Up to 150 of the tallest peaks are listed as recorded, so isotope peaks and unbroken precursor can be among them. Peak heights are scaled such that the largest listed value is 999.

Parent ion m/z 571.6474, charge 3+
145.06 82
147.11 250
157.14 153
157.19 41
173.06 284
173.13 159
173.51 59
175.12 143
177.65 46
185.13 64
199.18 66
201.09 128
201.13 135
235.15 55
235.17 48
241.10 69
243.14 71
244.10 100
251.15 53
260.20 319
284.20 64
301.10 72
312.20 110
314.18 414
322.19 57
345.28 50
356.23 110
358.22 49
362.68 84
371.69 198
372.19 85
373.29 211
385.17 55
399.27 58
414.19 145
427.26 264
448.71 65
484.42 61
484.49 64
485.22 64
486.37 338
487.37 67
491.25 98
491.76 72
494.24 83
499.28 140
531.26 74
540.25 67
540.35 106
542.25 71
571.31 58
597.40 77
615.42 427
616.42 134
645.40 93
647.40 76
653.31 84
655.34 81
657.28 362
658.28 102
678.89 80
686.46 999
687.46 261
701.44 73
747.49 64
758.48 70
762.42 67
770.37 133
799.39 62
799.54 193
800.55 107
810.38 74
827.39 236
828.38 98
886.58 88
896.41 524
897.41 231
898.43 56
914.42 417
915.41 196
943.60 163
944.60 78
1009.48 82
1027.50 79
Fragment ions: 147.11: y1 +K | 260.20: y2 +L | 373.29: y3 +L | 486.37: y4 +I | 615.42: y5 +E | 686.46: y6 +A | 799.54: y7 +L | 886.58: y8 +S | 943.60: y9 +G | 678.89: y12(2+) +HM(diox)I | 173.06: b2 +DG | 244.10: b3 +A | 494.24: b5 +LH | 657.28: b6 +M(diox) | 770.37: b7 +I | 827.39: b8 +G | 914.42: b9 +S | 1027.50: b10 +L | 235.17: y4-17(2+) | 597.40: y5-18 | 896.41: b9-18 | 145.06: a2 | 799.39: a8 | 157.14: internal AL-28 | 173.13: internal SL-28 | 185.13: internal AL | 201.09: internal AE | 201.13: internal SL | 243.14: internal EI | 251.15: internal LH | 301.10: internal HM(diox) | 314.18: internal LAE | 322.19: internal ALH | 356.23: internal EIL | 414.19: internal LHM(diox) | 427.26: internal LAEI | 487.37: y4+i | 616.42: y5+i | 658.28: b6+i | 687.46: y6+i | 800.55: y7+i | 828.38: b8+i | 897.41: b9-18+i | 915.41: b9+i | 944.60: y9+i
Possible identities:
* DGALHM(diox)IGSLAEILLK [high, 90%]
Modified residues: dioxidation on M6; Calculated monoisotopic mass: 1711.9179 Da; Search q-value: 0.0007; Observed mass: 1711.920 Da; Order not shown by the fragments: D1-G2

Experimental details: The specimen is from Sus scrofa. The sample: material: small intestinal submucosa; treatment: decellularized (commercial). Proteolysis: trypsin. Tandem mass spectra were obtained on Orbitrap Fusion.